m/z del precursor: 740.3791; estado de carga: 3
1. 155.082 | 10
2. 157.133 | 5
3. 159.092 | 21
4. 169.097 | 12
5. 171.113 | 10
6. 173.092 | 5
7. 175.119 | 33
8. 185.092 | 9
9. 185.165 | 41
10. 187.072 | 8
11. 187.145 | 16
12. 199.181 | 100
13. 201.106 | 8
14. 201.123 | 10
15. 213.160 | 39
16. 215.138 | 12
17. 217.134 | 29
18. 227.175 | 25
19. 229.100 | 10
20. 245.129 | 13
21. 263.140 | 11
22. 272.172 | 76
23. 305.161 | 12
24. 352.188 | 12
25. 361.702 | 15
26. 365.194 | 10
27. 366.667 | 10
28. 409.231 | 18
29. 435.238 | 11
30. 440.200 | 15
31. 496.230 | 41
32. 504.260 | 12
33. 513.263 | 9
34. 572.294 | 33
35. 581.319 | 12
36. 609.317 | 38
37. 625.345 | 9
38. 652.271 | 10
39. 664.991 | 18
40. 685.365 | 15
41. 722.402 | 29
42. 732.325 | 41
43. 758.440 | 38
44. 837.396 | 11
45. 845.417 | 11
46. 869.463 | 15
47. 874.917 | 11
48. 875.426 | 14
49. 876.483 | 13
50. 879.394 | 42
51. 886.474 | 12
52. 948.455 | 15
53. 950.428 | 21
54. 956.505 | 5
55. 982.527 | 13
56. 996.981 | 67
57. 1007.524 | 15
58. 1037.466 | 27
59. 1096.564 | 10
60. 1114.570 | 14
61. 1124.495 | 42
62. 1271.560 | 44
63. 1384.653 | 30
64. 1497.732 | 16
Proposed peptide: LIPFGGHLLFSSAFC[+57.0215]YHPR
Confidence in the match: 0.99
Error: +0.4 ppm | Matched intensity: 65% | Cleavages seen: 15 of 18 | Protein: Uncharacterized protein (MXAN_3513, Q1D6L6) | Residues whose order the peaks leave open: G5-H7
Interpreted peaks: 175.119 is y1 | 199.181 is a2 | 217.134 is int. PF-CO | 227.175 is b2 | 245.129 is int. PF | 272.172 is y2 | 361.702 is b7^2 | 365.194 is int. GGHL | 366.667 is y5^2 | 409.231 is y3 | 440.200 is y6^2 | 496.230 is int. PFGGH | 572.294 is y4 | 609.317 is int. PFGGHL | 664.991 is y17^3 | 722.402 is b7 | 732.325 is y5 | 837.396 is y14-H2O^2 | 874.917 is y15^2 | 875.426 is y15^2 isotope | 879.394 is y6 | 948.455 is y16^2 | 950.428 is y7 | 996.981 is y17^2 | 1037.466 is y8 | 1124.495 is y9 | 1271.560 is y10 | 1384.653 is y11 | 1497.732 is y12

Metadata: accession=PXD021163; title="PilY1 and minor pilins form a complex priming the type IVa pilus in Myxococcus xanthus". Organism(s): Myxococcus xanthus DK 1622. Experimental condition: strain: DK1622 derivative. Digested with trypsin. Instrument used: Q Exactive.